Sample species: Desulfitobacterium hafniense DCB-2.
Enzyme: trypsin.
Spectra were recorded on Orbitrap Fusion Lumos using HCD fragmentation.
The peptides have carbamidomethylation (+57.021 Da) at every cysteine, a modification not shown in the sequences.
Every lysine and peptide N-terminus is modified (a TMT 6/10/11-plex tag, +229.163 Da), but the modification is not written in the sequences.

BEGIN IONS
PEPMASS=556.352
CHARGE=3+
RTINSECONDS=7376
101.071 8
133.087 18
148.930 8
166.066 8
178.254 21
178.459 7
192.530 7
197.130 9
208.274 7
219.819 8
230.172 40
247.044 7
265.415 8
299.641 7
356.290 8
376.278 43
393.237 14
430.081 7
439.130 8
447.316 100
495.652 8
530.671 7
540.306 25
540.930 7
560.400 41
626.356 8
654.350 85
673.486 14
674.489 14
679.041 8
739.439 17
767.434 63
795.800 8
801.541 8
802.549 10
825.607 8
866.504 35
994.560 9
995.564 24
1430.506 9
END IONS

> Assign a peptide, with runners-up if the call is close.
YFNLVQLIAK
Chance of being right: 0.99

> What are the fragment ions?
immonium Q (101.071), cleaved tag (230.172), y1 (376.278), b1 (393.237), y2 (447.316), b2 (540.306), y3 (560.400), a3 (626.356), b3 (654.350), y4 (673.486), a4 (739.439), b4 (767.434), y5 (801.541), b5 (866.504), b6 (994.560)